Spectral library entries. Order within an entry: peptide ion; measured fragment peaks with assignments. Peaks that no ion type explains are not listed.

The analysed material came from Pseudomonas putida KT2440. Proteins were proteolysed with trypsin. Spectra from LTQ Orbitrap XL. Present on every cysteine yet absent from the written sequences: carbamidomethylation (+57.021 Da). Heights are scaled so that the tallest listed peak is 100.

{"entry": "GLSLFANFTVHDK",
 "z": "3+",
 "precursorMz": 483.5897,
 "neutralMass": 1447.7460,
 "peak_list": [
  {"MZ": 110.0712, "height": 6, "assignment": "imm. H"},
  {"MZ": 120.0808, "height": 75, "assignment": "imm. F"},
  {"MZ": 129.1024, "height": 6, "assignment": "y1-H2O"},
  {"MZ": 143.1178, "height": 100, "assignment": "a2"},
  {"MZ": 147.1121, "height": 2, "assignment": "y1"},
  {"MZ": 171.1127, "height": 21, "assignment": "b2"},
  {"MZ": 173.1281, "height": 44, "assignment": "internal LS-CO"},
  {"MZ": 191.1181, "height": 10, "assignment": "internal FA-CO"},
  {"MZ": 201.1229, "height": 21, "assignment": "internal LS"},
  {"MZ": 219.1127, "height": 5, "assignment": "internal FA"},
  {"MZ": 240.1346, "height": 7, "assignment": "b3-H2O"},
  {"MZ": 253.0925, "height": 4, "assignment": "internal HD"},
  {"MZ": 258.1435, "height": 4, "assignment": "b3"},
  {"MZ": 348.1921, "height": 6, "assignment": "internal SLF"},
  {"MZ": 399.1989, "height": 18, "assignment": "y3"},
  {"MZ": 466.2378, "height": 10, "assignment": "y8(2+)"},
  {"MZ": 498.2662, "height": 4, "assignment": "y4"},
  {"MZ": 539.7664, "height": 10, "assignment": "y9(2+)"},
  {"MZ": 599.3102, "height": 14, "assignment": "y5"},
  {"MZ": 746.3751, "height": 11, "assignment": "y6"},
  {"MZ": 860.4274, "height": 15, "assignment": "y7"},
  {"MZ": 931.4625, "height": 16, "assignment": "y8"},
  {"MZ": 1078.5275, "height": 11, "assignment": "y9"}
]}
Probability correct: 0.99